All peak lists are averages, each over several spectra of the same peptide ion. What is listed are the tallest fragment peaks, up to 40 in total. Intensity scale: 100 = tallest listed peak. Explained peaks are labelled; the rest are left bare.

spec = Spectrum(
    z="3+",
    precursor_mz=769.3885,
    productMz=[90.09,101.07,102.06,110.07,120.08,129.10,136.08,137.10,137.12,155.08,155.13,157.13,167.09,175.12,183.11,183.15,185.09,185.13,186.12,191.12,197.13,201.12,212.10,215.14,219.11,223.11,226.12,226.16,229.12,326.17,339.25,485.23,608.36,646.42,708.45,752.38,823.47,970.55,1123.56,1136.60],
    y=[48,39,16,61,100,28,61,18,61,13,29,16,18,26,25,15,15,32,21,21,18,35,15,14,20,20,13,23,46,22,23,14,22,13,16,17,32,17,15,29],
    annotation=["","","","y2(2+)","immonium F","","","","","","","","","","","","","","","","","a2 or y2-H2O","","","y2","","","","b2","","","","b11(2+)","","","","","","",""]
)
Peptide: LDEIDRVSGQ[Deamidated]TQFN[Deamidated]GVNVLAK[Deamidated]
Reliability: very low, 20%
Lower-ranked matches: LDEIDRVSGQTQFN[Deamidated]GVN[Deamidated]VLAK[Deamidated], very low, 15%; LDEIDRVSGQTQ[Deamidated]FN[Deamidated]GVNVLAK[Deamidated], very low, 10%; LDEIDR[Deamidated]VSGQTQFN[Deamidated]GVNVLAK[Deamidated], very low, 10%
The peaks do not settle the modification site.

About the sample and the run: The analysed material came from Escherichia coli. Fragmentation was carried out by HCD. The fragment scans are low resolution (about ±0.5 m/z).